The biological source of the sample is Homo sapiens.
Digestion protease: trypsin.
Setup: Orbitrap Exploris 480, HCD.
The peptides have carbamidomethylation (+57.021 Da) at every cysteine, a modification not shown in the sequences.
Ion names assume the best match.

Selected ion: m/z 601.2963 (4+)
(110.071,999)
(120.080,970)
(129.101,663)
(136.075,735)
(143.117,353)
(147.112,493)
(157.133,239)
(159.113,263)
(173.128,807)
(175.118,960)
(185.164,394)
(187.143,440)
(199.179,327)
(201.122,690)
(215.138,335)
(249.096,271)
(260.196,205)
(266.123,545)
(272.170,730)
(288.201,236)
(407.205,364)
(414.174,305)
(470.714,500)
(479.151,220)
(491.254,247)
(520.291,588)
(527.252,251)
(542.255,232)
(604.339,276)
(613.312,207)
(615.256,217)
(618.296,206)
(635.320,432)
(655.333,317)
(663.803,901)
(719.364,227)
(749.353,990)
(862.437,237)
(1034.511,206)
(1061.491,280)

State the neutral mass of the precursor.
Mass (neutral) 2401.156 Da, computed as (m/z − 1.00728) × 4.

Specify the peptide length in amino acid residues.
A total of 21 residues.

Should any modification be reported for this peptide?
No, nothing to report.

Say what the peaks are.
y(1) at 175.118; y(3) at 407.205; y(4) at 520.291; y(5) at 635.320; y(6) at 749.353; y(7) at 862.437; b(2) at 266.123; b(5) at 615.256; b(7)++ at 414.174; b(8)++ at 470.714; b(9)++ at 527.252; b(12)++ at 663.803; y(5)-NH3 at 618.296; b(2)-NH3 at 249.096; int(LT-CO) at 187.143; int(LT) at 215.138; H immonium at 110.071

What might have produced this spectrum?
HQPDHPDLLTGDLTLNDIMTR
Chance of being right: 99%

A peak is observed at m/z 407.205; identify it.
The peak at m/z 407.205 is assigned to y(3), which represents the last 3 residues (MTR), charge 1+.

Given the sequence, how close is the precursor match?
The calculated m/z is 601.2997, so the error is -5.6 ppm.

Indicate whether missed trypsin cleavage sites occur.
No missed cleavages.